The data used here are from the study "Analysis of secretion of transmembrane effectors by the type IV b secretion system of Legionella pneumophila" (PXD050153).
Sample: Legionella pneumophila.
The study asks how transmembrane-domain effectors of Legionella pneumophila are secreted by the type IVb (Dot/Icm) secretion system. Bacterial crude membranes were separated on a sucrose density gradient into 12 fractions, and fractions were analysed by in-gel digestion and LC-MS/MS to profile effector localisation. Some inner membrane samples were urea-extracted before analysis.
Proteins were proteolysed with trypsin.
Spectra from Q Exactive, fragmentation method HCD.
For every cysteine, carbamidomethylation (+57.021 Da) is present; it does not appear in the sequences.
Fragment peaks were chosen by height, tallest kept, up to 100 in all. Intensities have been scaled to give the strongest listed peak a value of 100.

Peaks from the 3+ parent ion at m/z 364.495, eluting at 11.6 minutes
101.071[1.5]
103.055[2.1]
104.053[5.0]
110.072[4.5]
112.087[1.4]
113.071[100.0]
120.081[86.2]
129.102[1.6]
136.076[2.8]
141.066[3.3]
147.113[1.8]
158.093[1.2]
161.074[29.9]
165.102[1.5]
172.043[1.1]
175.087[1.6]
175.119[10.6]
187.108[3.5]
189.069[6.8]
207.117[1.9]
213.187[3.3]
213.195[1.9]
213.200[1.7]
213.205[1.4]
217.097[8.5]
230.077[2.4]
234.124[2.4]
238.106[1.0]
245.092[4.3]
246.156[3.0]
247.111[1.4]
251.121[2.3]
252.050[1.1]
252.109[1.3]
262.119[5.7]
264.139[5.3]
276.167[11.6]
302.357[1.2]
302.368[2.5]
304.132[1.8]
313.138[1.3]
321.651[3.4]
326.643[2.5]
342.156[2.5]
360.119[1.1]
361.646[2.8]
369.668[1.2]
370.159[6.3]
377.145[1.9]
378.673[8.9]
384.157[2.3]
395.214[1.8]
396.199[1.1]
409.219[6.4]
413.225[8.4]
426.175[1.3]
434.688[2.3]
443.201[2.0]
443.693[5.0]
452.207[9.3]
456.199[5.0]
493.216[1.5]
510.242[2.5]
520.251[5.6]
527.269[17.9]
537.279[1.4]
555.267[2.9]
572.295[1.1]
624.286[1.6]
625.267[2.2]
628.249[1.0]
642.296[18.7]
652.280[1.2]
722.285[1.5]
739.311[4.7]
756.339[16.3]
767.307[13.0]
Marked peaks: 120.081 is imm F | 161.074 is a2 | 642.296 is y5 | 527.269 is y4 | 756.339 is y6 | 276.167 is y2 | 175.119 is y1 | 452.207 is y7^2 | 378.673 is y6^2 | 413.225 is y3 | 189.069 is b2 | 370.159 is y6-NH3^2 | 262.119 is FN internal | 264.139 is y4^2 | 104.053 is imm M | 443.693 is y7-NH3^2 | 739.311 is y6-NH3 | 110.072 is imm H | 321.651 is y5^2 | 510.242 is y4-NH3 | 230.077 is ND internal | 234.124 is FN-CO internal | 625.267 is y5-NH3 | 443.201 is y7-H2O^2 | 377.145 is FND internal | 207.117 is y3^2 | 395.214 is y3-H2O | 624.286 is y5-H2O | 112.087 is imm R-NH3 | 252.109 is NH internal | 313.138 is y5-NH3^2 | 158.093 is y1-NH3 | 369.668 is y6-H2O^2 | 396.199 is y3-NH3
Proposed peptides: {"GMFNDNHTR": "99%"}
Elemental formula: C44H66N16O15S; Intensity explained: 58%; Backbone bonds with an ion: 7 of 8; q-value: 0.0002; Measured neutral mass: 1090.463 Da; Stretches of unproven order: G1-M2